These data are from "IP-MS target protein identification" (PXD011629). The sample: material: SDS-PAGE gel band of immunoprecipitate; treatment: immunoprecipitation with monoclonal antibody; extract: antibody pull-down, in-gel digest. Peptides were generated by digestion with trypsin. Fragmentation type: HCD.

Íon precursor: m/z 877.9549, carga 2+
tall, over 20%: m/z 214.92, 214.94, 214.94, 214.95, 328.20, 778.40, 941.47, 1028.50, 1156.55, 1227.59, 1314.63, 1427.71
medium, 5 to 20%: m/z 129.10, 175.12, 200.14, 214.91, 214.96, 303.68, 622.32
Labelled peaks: y1 = 175.12 | b2 = 200.14 | b3 = 328.20 | y6 = 622.32 | y8 = 778.40 | y9 = 941.47 | y10 = 1028.50 | y11 = 1156.55 | y12 = 1227.59 | y13 = 1314.63 | y14 = 1427.71
Peptide call: AKQLSAQSYGVTSSTAR
How sure: almost certain
Other possibilities: nothing close
PTMs: none | Monoisotopic mass: 1753.8959 Da | Precursor error: -0.4 ppm | Share of listed intensity explained: 53% | Protein: Nuclear pore complex protein Nup153 (NUP153, P49790) | Position in protein: 293-309 | Observed mass: 1753.895 Da | Residues whose order the peaks leave open: A1-K2, G10-V11, T12-A16